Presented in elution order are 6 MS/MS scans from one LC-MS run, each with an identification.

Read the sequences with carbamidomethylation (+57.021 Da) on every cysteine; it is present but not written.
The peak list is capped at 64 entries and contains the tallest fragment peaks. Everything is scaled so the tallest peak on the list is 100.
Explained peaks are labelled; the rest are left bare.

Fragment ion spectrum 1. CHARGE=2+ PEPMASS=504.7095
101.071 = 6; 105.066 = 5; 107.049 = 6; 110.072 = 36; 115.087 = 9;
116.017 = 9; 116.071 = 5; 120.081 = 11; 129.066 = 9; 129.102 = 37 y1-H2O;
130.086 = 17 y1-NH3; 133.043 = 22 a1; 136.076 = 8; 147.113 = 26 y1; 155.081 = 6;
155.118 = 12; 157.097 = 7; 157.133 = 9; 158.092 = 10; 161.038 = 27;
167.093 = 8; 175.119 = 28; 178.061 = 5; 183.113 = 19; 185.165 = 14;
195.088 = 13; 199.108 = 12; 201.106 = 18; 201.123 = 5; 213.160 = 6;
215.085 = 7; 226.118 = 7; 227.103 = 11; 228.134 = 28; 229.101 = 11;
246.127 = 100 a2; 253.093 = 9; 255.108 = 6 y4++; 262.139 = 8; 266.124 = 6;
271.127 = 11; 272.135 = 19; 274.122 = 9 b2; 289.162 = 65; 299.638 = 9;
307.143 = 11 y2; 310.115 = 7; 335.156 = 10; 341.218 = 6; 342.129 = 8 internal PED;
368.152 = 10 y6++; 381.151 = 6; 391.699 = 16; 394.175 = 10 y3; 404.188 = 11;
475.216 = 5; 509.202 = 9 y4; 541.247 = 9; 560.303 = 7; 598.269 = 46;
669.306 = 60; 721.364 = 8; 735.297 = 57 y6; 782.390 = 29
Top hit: CIPEDSCK
Match probability: 98%
Precursor error: -0.8 ppm
Order not shown by the fragments: C1-I2, P3-E4
Probable co-eluting peptide: AGVLAGHDNR (2+), giving b2 129.066, y1 175.119, b3 228.134, y2 289.162, b4 341.218, y3 404.188, y4 541.247, y5 598.269, y6 669.306, b8 721.364, y7 782.390

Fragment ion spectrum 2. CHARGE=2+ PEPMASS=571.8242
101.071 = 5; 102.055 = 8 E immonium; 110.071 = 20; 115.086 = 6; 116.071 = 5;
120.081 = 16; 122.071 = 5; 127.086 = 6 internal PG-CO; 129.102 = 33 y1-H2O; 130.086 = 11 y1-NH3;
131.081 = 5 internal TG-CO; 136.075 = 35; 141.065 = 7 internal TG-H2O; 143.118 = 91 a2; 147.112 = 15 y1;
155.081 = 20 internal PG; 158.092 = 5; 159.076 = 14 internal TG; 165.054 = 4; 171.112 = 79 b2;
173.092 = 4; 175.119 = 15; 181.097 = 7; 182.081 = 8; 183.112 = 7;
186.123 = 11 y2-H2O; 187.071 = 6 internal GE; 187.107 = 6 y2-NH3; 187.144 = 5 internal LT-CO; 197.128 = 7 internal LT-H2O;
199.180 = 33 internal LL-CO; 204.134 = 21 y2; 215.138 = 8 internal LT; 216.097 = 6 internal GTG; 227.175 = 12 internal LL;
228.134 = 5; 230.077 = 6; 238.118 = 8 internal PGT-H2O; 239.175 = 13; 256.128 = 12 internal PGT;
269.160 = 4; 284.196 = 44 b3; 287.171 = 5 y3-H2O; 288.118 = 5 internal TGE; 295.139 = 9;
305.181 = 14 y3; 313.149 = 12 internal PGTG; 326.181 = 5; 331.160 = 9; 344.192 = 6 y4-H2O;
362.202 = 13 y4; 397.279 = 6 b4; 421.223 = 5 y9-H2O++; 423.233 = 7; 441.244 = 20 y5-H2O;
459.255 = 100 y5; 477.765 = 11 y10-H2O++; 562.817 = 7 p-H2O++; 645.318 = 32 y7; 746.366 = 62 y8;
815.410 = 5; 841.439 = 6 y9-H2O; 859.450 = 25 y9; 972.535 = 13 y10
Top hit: AVLLTGEPGTGK
Match probability: 99%
Precursor error: -0.4 ppm
From protein: RuvB-like helicase (Bma-ruvb-2, A0A1I9G102)
Order not shown by the fragments: A1-V2, G6-E7

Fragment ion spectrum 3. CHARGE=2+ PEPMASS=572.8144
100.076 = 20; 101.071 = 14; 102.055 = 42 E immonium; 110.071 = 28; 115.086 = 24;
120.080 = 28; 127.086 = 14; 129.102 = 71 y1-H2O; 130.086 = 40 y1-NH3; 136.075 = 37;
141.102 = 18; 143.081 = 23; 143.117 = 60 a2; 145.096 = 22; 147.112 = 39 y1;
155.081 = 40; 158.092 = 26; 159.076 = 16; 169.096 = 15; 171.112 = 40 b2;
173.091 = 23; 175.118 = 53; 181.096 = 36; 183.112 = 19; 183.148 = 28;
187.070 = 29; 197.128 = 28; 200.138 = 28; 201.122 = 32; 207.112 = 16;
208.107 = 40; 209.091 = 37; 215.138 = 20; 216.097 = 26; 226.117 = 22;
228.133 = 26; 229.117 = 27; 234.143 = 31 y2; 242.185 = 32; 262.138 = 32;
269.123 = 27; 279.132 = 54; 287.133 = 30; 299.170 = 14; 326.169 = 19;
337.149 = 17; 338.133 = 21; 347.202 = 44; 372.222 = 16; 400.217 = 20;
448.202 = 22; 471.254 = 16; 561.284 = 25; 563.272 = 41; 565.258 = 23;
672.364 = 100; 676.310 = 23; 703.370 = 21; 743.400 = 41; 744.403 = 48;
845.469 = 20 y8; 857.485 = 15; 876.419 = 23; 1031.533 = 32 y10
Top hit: IGEGNVEIVSK
Match probability: 90%
Precursor error: +0.6 ppm
From protein: Zinc finger CCCH domain-containing protein 14 (bma-sut-2, A0A0K0JQA8)
Order not shown by the fragments: G4-V9

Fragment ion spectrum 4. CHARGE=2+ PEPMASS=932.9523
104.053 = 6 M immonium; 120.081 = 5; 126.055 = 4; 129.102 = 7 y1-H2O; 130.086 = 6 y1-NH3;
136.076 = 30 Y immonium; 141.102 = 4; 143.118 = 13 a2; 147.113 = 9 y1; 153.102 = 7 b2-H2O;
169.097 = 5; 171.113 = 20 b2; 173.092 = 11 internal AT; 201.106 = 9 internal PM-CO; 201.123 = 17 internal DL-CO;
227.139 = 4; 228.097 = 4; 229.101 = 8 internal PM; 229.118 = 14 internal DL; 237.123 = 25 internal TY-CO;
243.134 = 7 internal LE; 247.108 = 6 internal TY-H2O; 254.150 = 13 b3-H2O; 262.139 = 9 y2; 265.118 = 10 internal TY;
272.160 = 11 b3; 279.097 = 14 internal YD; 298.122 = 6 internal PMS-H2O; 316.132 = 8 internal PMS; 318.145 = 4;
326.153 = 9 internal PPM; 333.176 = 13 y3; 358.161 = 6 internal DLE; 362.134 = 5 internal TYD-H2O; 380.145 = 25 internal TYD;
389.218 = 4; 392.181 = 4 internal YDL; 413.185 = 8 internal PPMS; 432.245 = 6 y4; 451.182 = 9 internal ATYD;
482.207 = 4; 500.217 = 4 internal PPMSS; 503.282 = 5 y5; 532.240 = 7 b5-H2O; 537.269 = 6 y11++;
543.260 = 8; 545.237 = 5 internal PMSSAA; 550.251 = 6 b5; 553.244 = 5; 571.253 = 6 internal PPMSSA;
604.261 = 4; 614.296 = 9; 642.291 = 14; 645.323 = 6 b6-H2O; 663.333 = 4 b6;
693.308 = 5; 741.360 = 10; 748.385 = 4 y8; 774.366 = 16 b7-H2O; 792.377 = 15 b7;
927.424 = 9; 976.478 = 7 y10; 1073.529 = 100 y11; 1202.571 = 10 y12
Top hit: VATYDLEPPMSSAAVADK
Match probability: 99%
Precursor error: -1.3 ppm
Order not shown by the fragments: V1-A2, Y4-D5, P9-M10, S11-A13

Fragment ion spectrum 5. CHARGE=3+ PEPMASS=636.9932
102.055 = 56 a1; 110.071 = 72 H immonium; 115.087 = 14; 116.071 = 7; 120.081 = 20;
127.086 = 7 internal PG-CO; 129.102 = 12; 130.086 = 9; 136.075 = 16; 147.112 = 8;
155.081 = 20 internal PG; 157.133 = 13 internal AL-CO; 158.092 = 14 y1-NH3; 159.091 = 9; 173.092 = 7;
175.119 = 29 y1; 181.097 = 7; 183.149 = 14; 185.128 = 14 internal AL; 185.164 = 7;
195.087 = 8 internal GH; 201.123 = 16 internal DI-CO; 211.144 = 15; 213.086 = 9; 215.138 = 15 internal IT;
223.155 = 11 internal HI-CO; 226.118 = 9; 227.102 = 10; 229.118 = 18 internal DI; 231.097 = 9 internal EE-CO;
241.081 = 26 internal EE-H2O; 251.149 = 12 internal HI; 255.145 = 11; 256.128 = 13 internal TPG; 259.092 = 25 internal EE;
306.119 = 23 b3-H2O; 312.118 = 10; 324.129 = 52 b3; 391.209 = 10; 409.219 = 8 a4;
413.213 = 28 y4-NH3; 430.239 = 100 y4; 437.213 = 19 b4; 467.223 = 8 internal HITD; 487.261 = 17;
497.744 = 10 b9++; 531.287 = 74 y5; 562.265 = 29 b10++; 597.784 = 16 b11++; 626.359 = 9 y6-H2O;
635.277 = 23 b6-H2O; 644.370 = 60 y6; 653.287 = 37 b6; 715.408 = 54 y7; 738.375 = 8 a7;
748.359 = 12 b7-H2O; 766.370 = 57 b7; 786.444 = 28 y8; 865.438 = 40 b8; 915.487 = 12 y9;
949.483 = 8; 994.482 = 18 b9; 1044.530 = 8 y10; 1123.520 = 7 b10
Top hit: EGHITDIVEEAALTPGTR
Match probability: 99%
Precursor error: -0.6 ppm
Order not shown by the fragments: E1-H3, T5-D6, P15-T17

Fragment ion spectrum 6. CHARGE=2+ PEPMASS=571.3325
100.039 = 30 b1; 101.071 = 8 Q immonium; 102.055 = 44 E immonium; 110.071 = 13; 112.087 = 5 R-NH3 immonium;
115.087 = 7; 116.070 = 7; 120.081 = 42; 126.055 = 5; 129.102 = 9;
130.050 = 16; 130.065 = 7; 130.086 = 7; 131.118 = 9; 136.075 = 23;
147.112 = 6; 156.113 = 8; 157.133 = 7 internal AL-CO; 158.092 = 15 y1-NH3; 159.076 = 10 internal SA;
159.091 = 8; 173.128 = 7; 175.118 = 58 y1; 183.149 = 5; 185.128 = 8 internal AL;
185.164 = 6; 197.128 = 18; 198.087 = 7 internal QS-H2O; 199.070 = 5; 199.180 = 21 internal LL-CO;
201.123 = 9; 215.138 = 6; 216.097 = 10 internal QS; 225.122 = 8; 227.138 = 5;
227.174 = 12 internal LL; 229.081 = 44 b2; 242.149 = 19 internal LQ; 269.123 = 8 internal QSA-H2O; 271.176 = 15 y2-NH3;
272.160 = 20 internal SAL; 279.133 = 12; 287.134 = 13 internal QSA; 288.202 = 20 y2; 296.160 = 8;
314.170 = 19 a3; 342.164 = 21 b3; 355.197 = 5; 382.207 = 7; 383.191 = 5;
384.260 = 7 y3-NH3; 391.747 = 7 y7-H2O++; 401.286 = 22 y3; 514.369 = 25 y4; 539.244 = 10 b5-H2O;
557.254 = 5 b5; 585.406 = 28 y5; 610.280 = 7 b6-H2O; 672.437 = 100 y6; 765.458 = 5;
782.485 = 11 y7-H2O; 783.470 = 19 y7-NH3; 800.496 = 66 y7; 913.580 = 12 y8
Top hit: (ac)-GELQSALLLR
Match probability: 99%
Precursor error: +0.2 ppm
From protein: E2 ubiquitin-conjugating enzyme (Bma-ubc-7, A0A0J9Y9B0)
Order not shown by the fragments: none

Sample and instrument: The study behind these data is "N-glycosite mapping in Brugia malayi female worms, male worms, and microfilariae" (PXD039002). Origin (species): Brugia malayi. The study maps N-linked glycosylation sites across the proteome of the filarial parasite Brugia malayi at three host stages: adult female worms, adult male worms and microfilariae. Tryptic peptides were deglycosylated with PNGase F in 18O water, either without enrichment (total) or after Fbs1-GYR enrichment of N-glycopeptides. Each stage sample was a pooled lysate analysed in technical triplicate. The sample: material: microfilariae; time: microfilariae; treatment: PNGase F deglycosylation in 18O water; extract: total tryptic peptides (no enrichment). The proteins underwent trypsin digestion. Tandem mass spectra were obtained on Q Exactive by means of HCD fragmentation.